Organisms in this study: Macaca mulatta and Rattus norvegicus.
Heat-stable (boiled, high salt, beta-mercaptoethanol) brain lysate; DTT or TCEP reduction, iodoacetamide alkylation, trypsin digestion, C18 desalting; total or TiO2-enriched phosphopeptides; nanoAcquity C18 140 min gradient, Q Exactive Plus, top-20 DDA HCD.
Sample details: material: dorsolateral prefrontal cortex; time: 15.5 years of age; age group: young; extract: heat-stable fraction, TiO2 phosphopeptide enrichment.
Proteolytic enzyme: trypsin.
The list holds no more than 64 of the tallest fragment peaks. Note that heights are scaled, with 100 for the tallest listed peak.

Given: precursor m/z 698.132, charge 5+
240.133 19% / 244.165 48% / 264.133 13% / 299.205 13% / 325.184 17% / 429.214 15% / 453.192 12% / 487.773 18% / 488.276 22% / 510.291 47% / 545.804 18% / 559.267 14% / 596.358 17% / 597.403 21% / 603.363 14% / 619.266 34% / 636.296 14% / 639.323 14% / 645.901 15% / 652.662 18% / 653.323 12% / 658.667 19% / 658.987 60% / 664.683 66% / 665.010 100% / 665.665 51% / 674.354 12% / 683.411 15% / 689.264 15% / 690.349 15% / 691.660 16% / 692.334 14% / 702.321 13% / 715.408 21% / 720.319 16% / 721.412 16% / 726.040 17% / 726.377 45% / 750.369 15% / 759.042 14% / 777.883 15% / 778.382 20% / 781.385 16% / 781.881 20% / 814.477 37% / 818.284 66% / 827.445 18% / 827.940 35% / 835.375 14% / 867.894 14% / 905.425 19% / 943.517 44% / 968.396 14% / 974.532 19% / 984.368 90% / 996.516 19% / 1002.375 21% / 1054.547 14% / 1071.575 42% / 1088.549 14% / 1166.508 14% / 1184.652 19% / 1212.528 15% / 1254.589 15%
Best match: TPS[+79.9663]PPEEPSPLPSPTAS[+79.9663]PNHTLAPASPAPARPR at M+2, very low; or T[+79.9663]PSPPEEPSPLPSPTAS[+79.9663]PNHTLAPASPAPARPR at M+2, very low; or TPS[+79.9663]PPEEPSPLPS[+79.9663]PTASPNHTLAPASPAPARPR at M+2, very low
The fragments leave the site open.
Precursor neutral mass: 3485.624 Da (M+2 peak)
Peaks accounted for for the leading candidate: 240.133 is APA internal, 510.291 is y10++, 545.804 is y11++, 596.358 is y5, 689.264 is b6, 720.319 is b7-H3PO4, 721.412 is y14++, 726.040 is y21+++, 726.377 is y21+++ 13C, 818.284 is b7, 984.368 is b9-H2O, 1002.375 is b9, 1088.549 is y21++, 1212.528 is b11